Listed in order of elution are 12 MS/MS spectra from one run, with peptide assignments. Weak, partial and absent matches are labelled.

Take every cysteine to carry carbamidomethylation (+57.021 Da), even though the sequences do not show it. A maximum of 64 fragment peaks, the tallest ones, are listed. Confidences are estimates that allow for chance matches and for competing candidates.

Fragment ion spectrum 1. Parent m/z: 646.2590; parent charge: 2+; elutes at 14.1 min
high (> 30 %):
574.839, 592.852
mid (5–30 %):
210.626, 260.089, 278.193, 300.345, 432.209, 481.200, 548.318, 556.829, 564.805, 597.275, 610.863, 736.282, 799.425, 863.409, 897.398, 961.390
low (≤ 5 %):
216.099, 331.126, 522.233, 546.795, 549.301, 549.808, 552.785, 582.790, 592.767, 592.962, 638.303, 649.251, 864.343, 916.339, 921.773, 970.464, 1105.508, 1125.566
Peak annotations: 278.193 [y2], 649.251 [y5], 736.282 [y6], 864.343 [y8], 961.390 [y9], 481.200 [y9^2], 216.099 [b3], 331.126 [b4], 638.303 [y6-H3PO4], 863.409 [y9-H3PO4], 897.398 [y9-CH4SO], 432.209 [y9-H3PO4^2], 597.275 [precursor-H3PO4^2], 260.089 [internal SGD]
First choice: ASGDPGASGM(ox)S(ph)PR(+6)
Assignment confidence: 0.98
Formula: C40[13C]6H77N16O23PS
Theoretical neutral mass: 1290.5007 Da
Bond coverage: 6 of 12

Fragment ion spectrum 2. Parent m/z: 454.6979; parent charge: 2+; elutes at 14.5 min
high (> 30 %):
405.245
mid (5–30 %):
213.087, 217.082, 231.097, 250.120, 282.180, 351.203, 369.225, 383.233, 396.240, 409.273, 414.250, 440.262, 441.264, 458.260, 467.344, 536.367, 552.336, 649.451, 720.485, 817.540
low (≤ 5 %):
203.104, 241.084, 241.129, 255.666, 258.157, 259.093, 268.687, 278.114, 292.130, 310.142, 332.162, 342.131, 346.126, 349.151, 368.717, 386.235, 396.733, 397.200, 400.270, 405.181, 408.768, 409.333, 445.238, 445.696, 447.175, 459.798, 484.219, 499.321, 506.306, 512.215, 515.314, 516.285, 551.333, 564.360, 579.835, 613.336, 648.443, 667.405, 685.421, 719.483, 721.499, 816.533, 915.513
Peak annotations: 282.180 [y2], 445.238 [y3], 516.285 [y4], 613.336 [y5], 445.696 [precursor-H2O^2]
First choice: QS(ph)PAYMK(+4)
Assignment confidence: 0.55

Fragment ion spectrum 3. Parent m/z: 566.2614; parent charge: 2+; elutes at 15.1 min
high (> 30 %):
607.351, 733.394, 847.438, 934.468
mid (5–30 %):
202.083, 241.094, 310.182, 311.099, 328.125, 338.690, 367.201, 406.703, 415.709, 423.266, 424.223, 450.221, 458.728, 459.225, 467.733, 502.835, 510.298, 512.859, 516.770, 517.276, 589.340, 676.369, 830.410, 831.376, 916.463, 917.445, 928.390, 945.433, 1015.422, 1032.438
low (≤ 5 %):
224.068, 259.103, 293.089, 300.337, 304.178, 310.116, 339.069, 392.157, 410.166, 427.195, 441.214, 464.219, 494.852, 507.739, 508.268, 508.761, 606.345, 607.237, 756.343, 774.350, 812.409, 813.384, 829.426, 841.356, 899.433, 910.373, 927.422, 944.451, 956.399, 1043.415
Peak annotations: 310.182 [y2], 423.266 [y3], 510.298 [y4], 607.351 [y5], 304.178 [y5^2], 774.350 [y6], 831.376 [y7], 1032.438 [y9], 589.340 [y5-H2O], 676.369 [y6-H3PO4], 756.343 [y6-H2O], 338.690 [y6-H3PO4^2], 733.394 [y7-H3PO4], 367.201 [y7-H3PO4^2], 847.438 [y8-H3PO4], 928.390 [y8-NH3], 424.223 [y8-H3PO4^2], 934.468 [y9-H3PO4], 1015.422 [y9-NH3], 467.733 [y9-H3PO4^2], 427.195 [b5-H3PO4], 517.276 [precursor-H3PO4^2], 202.083 [internal SN], 241.094 [internal SNG-H2O], 259.103 [internal SNG], 339.069 [internal NGS(ph)]
First choice: VSNGS(ph)PSLER(+6)
Assignment confidence: 0.99
Formula: C36[13C]6H73N14O20P
Theoretical neutral mass: 1130.5064 Da
Bond coverage: 7 of 9

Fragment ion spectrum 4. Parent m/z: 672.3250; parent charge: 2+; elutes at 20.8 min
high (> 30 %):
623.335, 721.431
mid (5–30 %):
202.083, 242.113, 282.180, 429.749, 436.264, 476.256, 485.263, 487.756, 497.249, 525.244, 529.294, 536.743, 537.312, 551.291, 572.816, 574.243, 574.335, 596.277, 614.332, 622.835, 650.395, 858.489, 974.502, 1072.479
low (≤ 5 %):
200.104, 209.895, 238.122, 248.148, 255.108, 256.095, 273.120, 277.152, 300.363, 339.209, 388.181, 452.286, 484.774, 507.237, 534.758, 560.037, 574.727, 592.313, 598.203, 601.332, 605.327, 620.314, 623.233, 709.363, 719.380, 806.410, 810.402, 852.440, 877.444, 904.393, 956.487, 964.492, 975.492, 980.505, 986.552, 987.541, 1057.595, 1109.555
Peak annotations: 388.181 [b4], 525.244 [b5], 596.277 [b6], 709.363 [b7], 810.402 [b8], 436.264 [y4-H3PO4], 537.312 [y5-H3PO4], 650.395 [y6-H3PO4], 721.431 [y7-H3PO4], 858.489 [y8-H3PO4], 429.749 [y8-H3PO4^2], 986.552 [y9-H3PO4], 1057.595 [y10-H3PO4], 529.294 [y10-H3PO4^2], 572.816 [y11-H3PO4^2], 242.113 [b3-H2O], 507.237 [b5-H2O], 497.249 [a5], 623.335 [precursor-H3PO4^2], 200.104 [internal AQ]
First choice: TSAQHALTS(ph)VSR(+6)
Assignment confidence: 0.60
Could also be: TSAQHALTSVS(ph)R(+6) (0.35)
Positional isomers that this scan does not fully resolve.

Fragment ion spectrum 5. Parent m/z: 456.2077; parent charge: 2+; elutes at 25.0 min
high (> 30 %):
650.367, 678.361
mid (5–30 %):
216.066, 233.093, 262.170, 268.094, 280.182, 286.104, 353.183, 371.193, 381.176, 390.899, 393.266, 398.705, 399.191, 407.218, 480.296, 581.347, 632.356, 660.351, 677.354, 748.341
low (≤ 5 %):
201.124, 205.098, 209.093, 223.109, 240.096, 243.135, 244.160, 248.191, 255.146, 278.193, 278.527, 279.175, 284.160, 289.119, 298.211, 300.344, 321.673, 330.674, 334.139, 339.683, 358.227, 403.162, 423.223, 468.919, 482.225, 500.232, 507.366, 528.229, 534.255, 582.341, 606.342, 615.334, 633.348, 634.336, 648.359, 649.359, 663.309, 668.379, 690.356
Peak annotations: 280.182 [y2], 393.266 [y3], 480.296 [y4], 581.347 [y5], 748.341 [y6], 262.170 [y2-H2O], 650.367 [y6-H3PO4], 233.093 [b2-H3PO4], 334.139 [b3-H3PO4], 534.255 [b5-H3PO4], 407.218 [precursor-H3PO4^2]
First choice: YS(ph)TSLEK(+4)
Assignment confidence: 0.99
Formula: C36H55[2H]4N8O17P
Theoretical neutral mass: 910.3987 Da
Bond coverage: 5 of 6

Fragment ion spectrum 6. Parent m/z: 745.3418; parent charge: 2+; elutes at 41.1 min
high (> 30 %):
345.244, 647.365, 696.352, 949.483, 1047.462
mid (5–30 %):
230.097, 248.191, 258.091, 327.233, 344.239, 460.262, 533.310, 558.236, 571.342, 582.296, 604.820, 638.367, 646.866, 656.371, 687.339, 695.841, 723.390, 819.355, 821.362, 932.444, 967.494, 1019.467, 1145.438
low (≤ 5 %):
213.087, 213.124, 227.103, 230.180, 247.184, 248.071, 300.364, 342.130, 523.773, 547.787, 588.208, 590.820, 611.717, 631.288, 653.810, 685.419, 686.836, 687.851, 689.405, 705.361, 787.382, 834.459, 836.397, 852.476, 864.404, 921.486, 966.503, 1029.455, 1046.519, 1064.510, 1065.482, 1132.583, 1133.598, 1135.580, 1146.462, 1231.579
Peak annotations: 248.191 [y2], 345.244 [y3], 571.342 [y5], 932.444 [y8], 547.787 [y9^2], 631.288 [y10^2], 558.236 [b4], 1145.438 [b9], 230.180 [y2-H2O], 327.233 [y3-H2O], 582.296 [y10-H3PO4^2], 460.262 [b4-H3PO4], 821.362 [b7-H3PO4], 1047.462 [b9-H3PO4], 696.352 [precursor-H3PO4^2], 227.103 [internal PE], 588.208 [internal PPS(ph)PE]
First choice: IDS(ph)R(+6)PPS(ph)PEPPK(+4)
Assignment confidence: 0.99
Formula: C52[13C]6H92[2H]4N16O25P2
Theoretical neutral mass: 1488.6660 Da
Bond coverage: 6 of 11

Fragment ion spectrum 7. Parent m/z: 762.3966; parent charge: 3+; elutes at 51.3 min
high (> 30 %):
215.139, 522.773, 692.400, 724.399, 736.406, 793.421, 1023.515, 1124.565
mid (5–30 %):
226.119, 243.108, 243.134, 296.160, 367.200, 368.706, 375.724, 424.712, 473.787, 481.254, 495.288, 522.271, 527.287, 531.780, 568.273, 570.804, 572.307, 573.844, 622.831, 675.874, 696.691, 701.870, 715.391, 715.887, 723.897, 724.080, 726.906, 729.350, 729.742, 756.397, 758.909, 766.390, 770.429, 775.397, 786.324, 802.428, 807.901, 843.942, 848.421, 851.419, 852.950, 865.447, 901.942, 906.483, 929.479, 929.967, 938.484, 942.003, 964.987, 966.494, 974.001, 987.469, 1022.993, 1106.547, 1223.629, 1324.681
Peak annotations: 736.406 [y7], 368.706 [y7^2], 865.447 [y8], 966.494 [y9], 1023.515 [y10], 1124.565 [y11], 1223.629 [y12], 1324.681 [y13], 367.200 [b5^2], 848.421 [b6], 424.712 [b6^2], 481.254 [b7^2], 531.780 [b8^2], 775.397 [b13^2], 1106.547 [y11-H2O], 375.724 [b6-H3PO4^2], 522.773 [b8-H2O^2], 572.307 [b9-H2O^2], 622.831 [b10-H2O^2], 701.870 [b12-H2O^2], 766.390 [b13-H2O^2], 729.742 [precursor-H3PO4^3], 756.397 [precursor-H2O^3], 215.139 [internal LT]
First choice: R(+6)R(+6)S(ph)IQDLTVTGTEPGQVSSR(+6)
Assignment confidence: 0.90
Formula: C71[13C]18H156N31O36P
Theoretical neutral mass: 2284.1671 Da
Bond coverage: 9 of 19

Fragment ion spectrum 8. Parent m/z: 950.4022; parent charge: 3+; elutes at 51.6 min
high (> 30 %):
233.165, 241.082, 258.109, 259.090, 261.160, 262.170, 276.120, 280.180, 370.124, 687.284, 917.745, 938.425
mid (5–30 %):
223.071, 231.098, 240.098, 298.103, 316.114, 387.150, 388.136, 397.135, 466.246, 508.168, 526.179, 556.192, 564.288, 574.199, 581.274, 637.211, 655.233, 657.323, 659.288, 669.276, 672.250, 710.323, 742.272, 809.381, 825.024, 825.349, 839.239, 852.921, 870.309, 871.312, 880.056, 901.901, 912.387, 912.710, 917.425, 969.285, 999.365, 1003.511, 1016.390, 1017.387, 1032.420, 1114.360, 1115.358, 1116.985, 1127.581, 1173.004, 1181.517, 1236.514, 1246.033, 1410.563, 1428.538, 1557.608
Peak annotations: 280.180 [y2], 466.246 [y4], 581.274 [y5], 710.323 [y6], 809.381 [y7], 938.425 [y8], 1127.581 [y10], 564.288 [y10^2], 657.323 [y12^2], 912.710 [y23^3], 261.160 [b2], 262.170 [y2-H2O], 1116.985 [y20-H3PO4^2], 1181.517 [y21-H3PO4^2], 1246.033 [y22-H3PO4^2], 1236.514 [b22-H3PO4^2], 233.165 [a2], 917.745 [precursor-H3PO4^3], 298.103 [internal EDA-H2O], 316.114 [internal EDA]
First choice: LFEES(ph)DDK(+4)EDEDADGK(+4)EVEDADEK(+4)
Assignment confidence: 0.90
Formula: C112H158[2H]12N27O57P
Theoretical neutral mass: 2848.1725 Da
Bond coverage: 10 of 23

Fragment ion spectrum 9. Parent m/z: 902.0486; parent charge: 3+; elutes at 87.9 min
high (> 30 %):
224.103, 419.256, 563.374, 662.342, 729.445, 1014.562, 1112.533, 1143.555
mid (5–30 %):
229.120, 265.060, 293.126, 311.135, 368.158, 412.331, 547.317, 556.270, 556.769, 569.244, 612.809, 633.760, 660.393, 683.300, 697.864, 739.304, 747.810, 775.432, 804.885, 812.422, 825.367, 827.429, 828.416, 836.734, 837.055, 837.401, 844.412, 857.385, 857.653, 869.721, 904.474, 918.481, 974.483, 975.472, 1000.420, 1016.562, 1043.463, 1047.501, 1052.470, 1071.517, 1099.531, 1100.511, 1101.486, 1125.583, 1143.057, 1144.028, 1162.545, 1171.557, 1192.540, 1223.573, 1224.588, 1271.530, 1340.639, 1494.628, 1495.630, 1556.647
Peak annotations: 563.374 [y5], 827.429 [y7], 1112.533 [y10], 556.769 [y10^2], 1340.639 [y12], 265.060 [b2], 729.445 [y7-H3PO4], 1014.562 [y10-H3PO4], 1223.573 [y11-H2O], 1099.531 [y21-H3PO4^2], 1143.057 [y22-H3PO4^2], 1171.557 [y23-H3PO4^2], 224.103 [b3-H3PO4], 311.135 [b4-H3PO4], 368.158 [b5-H3PO4], 1000.420 [b11-H3PO4], 569.244 [b12-H3PO4^2], 633.760 [b13-H3PO4^2], 683.300 [b14-H3PO4^2], 1494.628 [b15-H3PO4], 747.810 [b15-H3PO4^2], 229.120 [internal EV], 1495.630 [b15-H3PO4 13C]
First choice: S(ph)PGSGSQSSGWHEVEPGMPS(ph)PTTLK(+4)
Assignment confidence: 0.90
Formula: C108H164[2H]4N30O45P2S
Theoretical neutral mass: 2703.1227 Da
Bond coverage: 5 of 24

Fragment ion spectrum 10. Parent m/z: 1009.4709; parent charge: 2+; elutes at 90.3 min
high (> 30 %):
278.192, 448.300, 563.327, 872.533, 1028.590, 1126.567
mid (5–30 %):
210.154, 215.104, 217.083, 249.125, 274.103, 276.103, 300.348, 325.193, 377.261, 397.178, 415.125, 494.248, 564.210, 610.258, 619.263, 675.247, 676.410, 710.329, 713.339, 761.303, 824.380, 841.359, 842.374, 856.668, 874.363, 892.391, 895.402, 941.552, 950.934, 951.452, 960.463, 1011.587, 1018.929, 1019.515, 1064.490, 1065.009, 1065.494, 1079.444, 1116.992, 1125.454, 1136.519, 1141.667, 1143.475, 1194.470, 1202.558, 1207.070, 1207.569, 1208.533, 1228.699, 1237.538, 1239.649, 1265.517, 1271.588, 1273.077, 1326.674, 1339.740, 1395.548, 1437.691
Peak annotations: 278.192 [y2], 377.261 [y3], 448.300 [y4], 563.327 [y5], 676.410 [y6], 872.533 [y8], 1126.567 [y10], 1239.649 [y11], 1326.674 [y12], 276.103 [b3], 564.210 [b6], 892.391 [b9], 941.552 [y9-H3PO4], 1028.590 [y10-H3PO4], 1141.667 [y11-H3PO4], 1228.699 [y12-H3PO4], 675.247 [b7-NH3]
First choice: AGM(ox)SSNQSISS(ph)PVLDAVPR(+6)
Assignment confidence: 0.99
Formula: C73[13C]6H135N24O33PS
Theoretical neutral mass: 2016.9283 Da
Bond coverage: 11 of 18

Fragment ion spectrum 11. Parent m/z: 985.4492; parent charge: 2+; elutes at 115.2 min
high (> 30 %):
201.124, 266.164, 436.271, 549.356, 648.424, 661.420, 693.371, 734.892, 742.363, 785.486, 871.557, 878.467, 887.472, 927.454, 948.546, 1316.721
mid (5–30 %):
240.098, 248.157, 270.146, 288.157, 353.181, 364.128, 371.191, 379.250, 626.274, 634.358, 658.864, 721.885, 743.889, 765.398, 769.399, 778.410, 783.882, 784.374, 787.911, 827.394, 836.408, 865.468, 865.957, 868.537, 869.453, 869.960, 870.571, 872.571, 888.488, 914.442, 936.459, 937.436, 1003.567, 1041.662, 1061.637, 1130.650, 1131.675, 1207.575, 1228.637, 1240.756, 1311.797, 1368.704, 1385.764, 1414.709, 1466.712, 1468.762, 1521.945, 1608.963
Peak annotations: 266.164 [y2], 379.250 [y3], 436.271 [y4], 549.356 [y5], 648.424 [y6], 785.486 [y7], 948.546 [y8], 1061.637 [y9], 1228.637 [y10], 1414.709 [y12], 201.124 [b2], 288.157 [b3], 248.157 [y2-H2O], 1130.650 [y10-H3PO4], 1316.721 [y12-H3PO4], 658.864 [y12-H3PO4^2], 742.363 [y13-H3PO4^2], 836.408 [y15-H3PO4^2], 270.146 [b3-H2O], 371.191 [b4-H2O], 936.459 [precursor-H3PO4^2]
First choice: SLSTS(ph)GES(ph)LYHVLGLDK(+4)
Assignment confidence: 0.95
Formula: C79H126[2H]4N20O34P2
Theoretical neutral mass: 1968.8785 Da
Bond coverage: 12 of 16

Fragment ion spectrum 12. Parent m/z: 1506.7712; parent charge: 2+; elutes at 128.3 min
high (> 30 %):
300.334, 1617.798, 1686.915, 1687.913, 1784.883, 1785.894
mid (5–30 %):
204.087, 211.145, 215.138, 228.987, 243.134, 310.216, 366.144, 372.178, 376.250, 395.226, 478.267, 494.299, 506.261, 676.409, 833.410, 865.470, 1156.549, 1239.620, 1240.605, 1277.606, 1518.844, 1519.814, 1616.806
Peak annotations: 833.410 [y7], 1277.606 [y11], 1616.806 [y14], 1784.883 [y16], 243.134 [b2], 372.178 [b3], 865.470 [b8], 1686.915 [y16-H3PO4], 215.138 [a2], 494.299 [internal PSPIV], 1617.798 [y14 13C], 1687.913 [y16-H3PO4 13C], 1785.894 [y16 13C]
First choice: IEEPSPIVYSLPAPELPEAFFGT(ph)PISK(+4)
Assignment confidence: 0.50
Could also be: IEEPSPIVYSLPAPELPEAFFGTPIS(ph)K(+4) (0.40)
Positional isomers that this scan does not fully resolve.

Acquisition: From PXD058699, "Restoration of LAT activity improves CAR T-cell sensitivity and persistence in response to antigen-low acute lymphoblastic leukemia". The sample was obtained from Homo sapiens. Experimental condition: strain: Jurkat (CD22BBz CAR clone) co-incubated with NALM6; material: cells; time: 15 min co-incubation; extract: phosphopeptides (TiO2 and Fe-NTA enrichment); fraction: high pH fraction 6. The proteins underwent trypsin digestion. Acquired on Q Exactive HF-X with HCD.